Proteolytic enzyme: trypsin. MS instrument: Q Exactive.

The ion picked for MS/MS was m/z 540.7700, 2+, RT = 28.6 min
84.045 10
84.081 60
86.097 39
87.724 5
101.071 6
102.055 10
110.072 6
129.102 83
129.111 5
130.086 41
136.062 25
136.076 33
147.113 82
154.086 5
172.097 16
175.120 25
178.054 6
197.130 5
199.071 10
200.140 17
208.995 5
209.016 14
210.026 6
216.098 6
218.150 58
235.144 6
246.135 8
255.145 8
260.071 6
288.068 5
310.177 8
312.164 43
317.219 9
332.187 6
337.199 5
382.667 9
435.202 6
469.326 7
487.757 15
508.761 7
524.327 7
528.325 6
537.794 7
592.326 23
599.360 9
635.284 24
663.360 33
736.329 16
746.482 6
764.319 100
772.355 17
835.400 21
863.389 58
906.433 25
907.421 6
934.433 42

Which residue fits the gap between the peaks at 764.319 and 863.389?
Peak-to-peak difference 99.070; matches valine (V), residue mass 99.068.

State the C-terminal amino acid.
The residue is lysine (K).

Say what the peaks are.
y_1 +K 147.113, y_2 +A 218.150, y_3 +V 317.219, b_3 +YRD 435.202, b_5 +AE 635.284, b_6 +E 764.319, b_6++ 382.667, b_7 +V 863.389, b_8 +A 934.433, y_1-H2O 129.102, y_1-NH3 130.086, y_2-H2O 200.140, a_6 736.329, a_7 835.400, a_8 906.433, immonium E-H2O 84.045, immonium K-NH3 84.081, immonium E 102.055, immonium Y 136.076

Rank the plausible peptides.
YRDAEEVAK, near certain

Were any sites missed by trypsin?
1 (after R2).

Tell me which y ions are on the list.
y1, y2 and y3.

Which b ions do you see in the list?
b3, b5, b6, b7 and b8.

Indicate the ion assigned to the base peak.
The signal at m/z 764.319 is annotated b_6: the first 6 residues (YRDAEE), charge 1+.